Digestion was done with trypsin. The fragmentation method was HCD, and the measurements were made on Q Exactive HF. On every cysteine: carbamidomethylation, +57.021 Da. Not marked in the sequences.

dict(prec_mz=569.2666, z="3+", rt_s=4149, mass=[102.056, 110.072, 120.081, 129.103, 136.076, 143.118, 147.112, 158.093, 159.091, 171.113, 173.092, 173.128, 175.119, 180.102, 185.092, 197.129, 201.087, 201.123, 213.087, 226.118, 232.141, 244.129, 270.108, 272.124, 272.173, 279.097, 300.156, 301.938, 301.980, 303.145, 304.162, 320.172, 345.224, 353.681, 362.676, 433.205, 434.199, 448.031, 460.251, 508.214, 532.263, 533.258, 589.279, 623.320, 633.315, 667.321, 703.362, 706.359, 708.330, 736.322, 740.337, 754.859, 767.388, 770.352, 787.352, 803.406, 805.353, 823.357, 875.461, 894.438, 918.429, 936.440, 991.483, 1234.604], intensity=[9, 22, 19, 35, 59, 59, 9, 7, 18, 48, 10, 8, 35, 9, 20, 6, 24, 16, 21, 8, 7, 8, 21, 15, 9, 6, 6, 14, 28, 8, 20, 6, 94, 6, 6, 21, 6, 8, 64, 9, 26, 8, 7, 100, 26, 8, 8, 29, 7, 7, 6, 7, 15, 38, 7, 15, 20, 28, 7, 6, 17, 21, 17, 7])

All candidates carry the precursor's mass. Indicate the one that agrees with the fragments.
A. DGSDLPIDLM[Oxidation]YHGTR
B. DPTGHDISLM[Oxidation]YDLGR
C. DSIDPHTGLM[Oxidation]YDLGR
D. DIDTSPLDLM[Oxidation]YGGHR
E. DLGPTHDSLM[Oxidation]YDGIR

It's B: DPTGHDISLM[Oxidation]YDLGR.

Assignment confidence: 99%
Peaks accounted for: 623.320: y5, 345.224: y3, 460.251: y4, 136.076: immonium Y, 143.118: int(LG-CO), 171.113: int(LG), 770.352: y6, 175.119: y1, 823.357: b8, 110.072: immonium H, 936.440: b9, 213.087: b2, 805.353: b8-H2O, 185.092: a2, 918.429: b9-H2O, 201.123: int(IS), 508.214: b5, 173.128: int(IS-CO), 736.322: b7, 232.141: y2, 708.330: a7, 158.093: y1-NH3, 279.097: int(YD)